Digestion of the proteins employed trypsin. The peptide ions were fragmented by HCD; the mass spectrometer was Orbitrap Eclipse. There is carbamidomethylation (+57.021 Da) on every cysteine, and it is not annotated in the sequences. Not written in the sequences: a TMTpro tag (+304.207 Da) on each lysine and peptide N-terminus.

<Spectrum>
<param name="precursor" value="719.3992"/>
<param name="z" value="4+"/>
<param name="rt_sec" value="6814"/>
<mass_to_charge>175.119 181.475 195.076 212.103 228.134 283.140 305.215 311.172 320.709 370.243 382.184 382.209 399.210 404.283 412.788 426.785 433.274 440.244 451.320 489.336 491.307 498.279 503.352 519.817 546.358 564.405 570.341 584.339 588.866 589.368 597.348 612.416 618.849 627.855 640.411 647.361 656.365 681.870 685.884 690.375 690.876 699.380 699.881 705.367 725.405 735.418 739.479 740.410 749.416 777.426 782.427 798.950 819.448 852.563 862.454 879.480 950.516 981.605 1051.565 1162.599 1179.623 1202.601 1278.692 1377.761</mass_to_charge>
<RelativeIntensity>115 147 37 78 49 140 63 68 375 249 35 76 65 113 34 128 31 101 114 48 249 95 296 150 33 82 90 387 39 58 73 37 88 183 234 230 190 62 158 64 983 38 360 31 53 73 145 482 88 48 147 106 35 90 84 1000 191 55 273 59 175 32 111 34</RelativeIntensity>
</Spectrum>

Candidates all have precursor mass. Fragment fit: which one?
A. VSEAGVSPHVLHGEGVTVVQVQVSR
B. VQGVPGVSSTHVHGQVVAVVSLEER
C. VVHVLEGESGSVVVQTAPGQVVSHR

C, i.e. VVHVLEGESGSVVVQTAPGQVVSHR. Matched b and y ion counts: 3 for A, 3 for B and 30 for C.

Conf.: 0.99
Fragment annotation: 175.119 -> y1, 399.210 -> y3, 498.279 -> y4, 597.348 -> y5, 725.405 -> y6, 782.427 -> y7, 879.480 -> y8, 440.244 -> y8++, 950.516 -> y9, 1051.565 -> y10, 1179.623 -> y11, 1278.692 -> y12, 1377.761 -> y13, 404.283 -> b1, 503.352 -> b2, 640.411 -> b3, 320.709 -> b3++, 739.479 -> b4, 370.243 -> b4++, 852.563 -> b5, 426.785 -> b5++, 981.605 -> b6, 491.307 -> b6++, 519.817 -> b7++, 584.339 -> b8++, 627.855 -> b9++, 656.365 -> b10++, 699.881 -> b11++, 749.416 -> b12++, 798.950 -> b13++, 382.184 -> y3-NH3, 862.454 -> y8-NH3, 1162.599 -> y11-NH3, 618.849 -> b9-H2O++, 647.361 -> b10-H2O++, 690.876 -> b11-H2O++, 740.410 -> b12-H2O++, 612.416 -> a3, 228.134 -> int VQ, 283.140 -> int PGQ, 382.209 -> int PGQV, 305.215 -> tag ion